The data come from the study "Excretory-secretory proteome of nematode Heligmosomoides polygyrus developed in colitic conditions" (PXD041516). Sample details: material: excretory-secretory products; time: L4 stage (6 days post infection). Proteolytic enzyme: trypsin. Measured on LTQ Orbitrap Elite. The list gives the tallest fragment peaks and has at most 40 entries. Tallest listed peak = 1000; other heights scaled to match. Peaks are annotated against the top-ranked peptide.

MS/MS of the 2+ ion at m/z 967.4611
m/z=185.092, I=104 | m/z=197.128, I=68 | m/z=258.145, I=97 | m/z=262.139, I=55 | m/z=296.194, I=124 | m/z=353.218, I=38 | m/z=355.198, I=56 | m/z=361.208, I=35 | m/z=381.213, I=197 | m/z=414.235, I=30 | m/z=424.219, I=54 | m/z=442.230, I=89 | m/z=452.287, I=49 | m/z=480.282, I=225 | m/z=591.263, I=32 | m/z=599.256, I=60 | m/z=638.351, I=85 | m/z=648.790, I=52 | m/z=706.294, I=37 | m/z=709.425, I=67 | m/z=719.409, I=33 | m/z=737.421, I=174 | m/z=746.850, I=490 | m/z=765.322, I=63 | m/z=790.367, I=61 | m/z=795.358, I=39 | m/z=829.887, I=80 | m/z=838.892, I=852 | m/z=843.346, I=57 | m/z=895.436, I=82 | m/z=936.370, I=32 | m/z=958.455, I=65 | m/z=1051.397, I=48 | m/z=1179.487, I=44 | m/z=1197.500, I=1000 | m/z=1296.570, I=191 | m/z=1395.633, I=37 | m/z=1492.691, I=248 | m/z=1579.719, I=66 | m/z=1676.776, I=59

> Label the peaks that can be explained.
y10 1197.500
y15++ 838.892
y13++ 746.850
y13 1492.691
internal PSPVV 480.282
internal PSPV 381.213
y11 1296.570
b8 737.421
internal PS 185.092
b3 258.145
b5 442.230
b7 638.351
y16++ 895.436
y15-H2O++ 829.887
internal PV 197.128
a8 709.425
y14 1579.719
precursor-H2O++ 958.455
y14++ 790.367
y10++ 599.256
y15 1676.776
y7 843.346
b4 355.198
y2 262.139
b5-H2O 424.219
y11++ 648.790
y10-H2O 1179.487
y6 706.294
y12 1395.633
y3 361.208
b8-H2O 719.409
y5 591.263
a5 414.235

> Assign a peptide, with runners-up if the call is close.
SGLPSPVVPEQHDDDVDK
Estimated confidence: firm, 99%

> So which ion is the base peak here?
At m/z 1197.500 the ion is y10, which denotes the last 10 residues (PEQHDDDVDK), charge 1+.

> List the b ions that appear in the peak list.
b3, b4, b5, b7 and b8.